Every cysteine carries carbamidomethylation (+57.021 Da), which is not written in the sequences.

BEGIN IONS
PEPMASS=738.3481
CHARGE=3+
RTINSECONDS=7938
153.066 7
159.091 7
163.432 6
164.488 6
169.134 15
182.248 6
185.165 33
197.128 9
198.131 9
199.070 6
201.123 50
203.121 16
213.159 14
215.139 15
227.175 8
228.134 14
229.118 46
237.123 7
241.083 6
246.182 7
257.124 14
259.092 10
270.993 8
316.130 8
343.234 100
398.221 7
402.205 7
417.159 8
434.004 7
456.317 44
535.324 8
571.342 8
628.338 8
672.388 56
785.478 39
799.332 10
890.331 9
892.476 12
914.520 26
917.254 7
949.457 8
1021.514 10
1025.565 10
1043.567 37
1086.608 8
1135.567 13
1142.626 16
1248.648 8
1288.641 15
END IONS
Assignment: MVQQCCTYVEEITDLPVK
Match confidence: near certain
Not ruled out: n/a
Molecular formula: C94H153N23O32S3 | Share of listed intensity explained: 68% | Bonds covered: 9 of 17 | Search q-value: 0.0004 | Protein match: 26S proteasome non-ATPase regulatory subunit 12 (Psmd12, Q9D8W5) | Taxon: Mus musculus | Observed mass: 2212.022 Da | Residues whose order the peaks leave open: M1-Y8, V17-K18
Interpreted peaks: 169.134 (int. PV-CO); 197.128 (int. PV); 201.123 (int. VE-CO); 203.121 (a2); 215.139 (int. IT); 228.134 (int. VQ); 229.118 (int. VE); 241.083 (int. EE-H2O); 246.182 (y2); 257.124 (int. QQ); 259.092 (int. EE); 343.234 (y3); 456.317 (y4); 571.342 (y5); 672.388 (y6); 785.478 (y7); 890.331 (b7-H2O); 914.520 (y8); 1025.565 (y9-H2O); 1043.567 (y9); 1142.626 (y10)

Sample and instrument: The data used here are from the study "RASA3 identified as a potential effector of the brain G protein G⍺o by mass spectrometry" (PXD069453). Organism of origin: Mus musculus. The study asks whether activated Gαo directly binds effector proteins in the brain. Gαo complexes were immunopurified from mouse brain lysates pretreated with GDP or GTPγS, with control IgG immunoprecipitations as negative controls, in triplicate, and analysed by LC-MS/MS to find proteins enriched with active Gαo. Conditions of this sample: material: whole brain lysate immunoprecipitate; treatment: anti-Gαo IP, GDP; dose: 100 µM nucleotide; extract: gel plug in-gel tryptic digest. Proteins were subjected to digestion with trypsin. Spectra from Q Exactive Plus, fragmentation method HCD.